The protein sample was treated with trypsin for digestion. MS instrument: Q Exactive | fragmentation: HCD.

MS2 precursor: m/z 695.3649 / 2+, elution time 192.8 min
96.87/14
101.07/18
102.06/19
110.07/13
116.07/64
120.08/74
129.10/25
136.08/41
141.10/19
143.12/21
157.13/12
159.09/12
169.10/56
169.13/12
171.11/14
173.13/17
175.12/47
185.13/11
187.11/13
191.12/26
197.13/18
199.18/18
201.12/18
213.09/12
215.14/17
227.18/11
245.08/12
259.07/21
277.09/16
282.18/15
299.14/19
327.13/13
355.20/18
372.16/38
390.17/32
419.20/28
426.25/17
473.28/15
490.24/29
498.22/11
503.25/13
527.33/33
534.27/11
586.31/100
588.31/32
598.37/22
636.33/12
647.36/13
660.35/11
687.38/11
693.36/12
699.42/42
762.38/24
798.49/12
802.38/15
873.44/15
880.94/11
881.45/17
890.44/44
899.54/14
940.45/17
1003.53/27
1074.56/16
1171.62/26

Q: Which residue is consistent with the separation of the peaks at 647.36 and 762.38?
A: Measured gap 115.02 versus residue mass 115.03: a match to aspartate (D).

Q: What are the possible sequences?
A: AFPAIQDLMVER
Reliability: very high

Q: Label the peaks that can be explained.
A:
y1	175.12
y4	534.27
y5	647.36
y6	762.38
y7	890.44
y8	1003.53
y9	1074.56
y10	1171.62
y10 2+	586.31
a2	191.12
int PAI	282.18
Imm-Q	101.07
Imm-E	102.06
Imm-F	120.08

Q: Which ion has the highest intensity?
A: Peak m/z 586.31 -> y10 2+: the last 10 residues (PAIQDLMVER), charge 2+.

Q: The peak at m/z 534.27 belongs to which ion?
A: The signal at m/z 534.27 corresponds to y4, namely the last 4 residues (MVER), charge 1+.